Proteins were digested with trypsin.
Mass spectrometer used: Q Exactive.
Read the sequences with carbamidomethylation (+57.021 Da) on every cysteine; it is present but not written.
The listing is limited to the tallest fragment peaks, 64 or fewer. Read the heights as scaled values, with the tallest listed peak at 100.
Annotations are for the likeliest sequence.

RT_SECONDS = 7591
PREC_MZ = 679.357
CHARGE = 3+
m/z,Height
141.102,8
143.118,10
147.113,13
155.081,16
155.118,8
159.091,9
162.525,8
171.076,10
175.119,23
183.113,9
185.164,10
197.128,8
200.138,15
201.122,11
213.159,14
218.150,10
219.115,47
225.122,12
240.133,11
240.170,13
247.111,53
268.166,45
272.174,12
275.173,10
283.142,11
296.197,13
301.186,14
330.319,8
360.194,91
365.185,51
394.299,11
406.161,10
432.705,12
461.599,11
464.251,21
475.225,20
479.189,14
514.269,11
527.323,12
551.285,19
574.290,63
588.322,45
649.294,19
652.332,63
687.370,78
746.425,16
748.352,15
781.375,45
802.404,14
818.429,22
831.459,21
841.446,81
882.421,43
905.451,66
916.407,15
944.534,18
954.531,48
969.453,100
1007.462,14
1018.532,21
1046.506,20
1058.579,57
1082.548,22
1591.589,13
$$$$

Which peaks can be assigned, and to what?
147.113 = y1+, 155.081 = int PG, 183.113 = b2-CH4SO+, 185.164 = int VL-CO, 200.138 = y2-H2O+, 201.122 = y2-NH3+, 213.159 = int VL, 218.150 = y2+, 219.115 = a2+, 247.111 = b2+, 268.166 = int LPG, 296.197 = b3-CH4SO+, 301.186 = y3-CH4SO+, 360.194 = b3+, 365.185 = y3+, 432.705 = y8-H2O++, 464.251 = y4+, 551.285 = y5+, 574.290 = b5+, 652.332 = y6+, 687.370 = b6+, 781.375 = y7+, 818.429 = y8-CH4SO+, 841.446 = b8+, 882.421 = y8+, 905.451 = y9-CH4SO+, 954.531 = b9+, 969.453 = y9+, 1018.532 = precursor++

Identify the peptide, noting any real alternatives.
M[+15.9949]VLVDLPGIISTETSVM[+15.9949]AK
Reliability: very high, 99%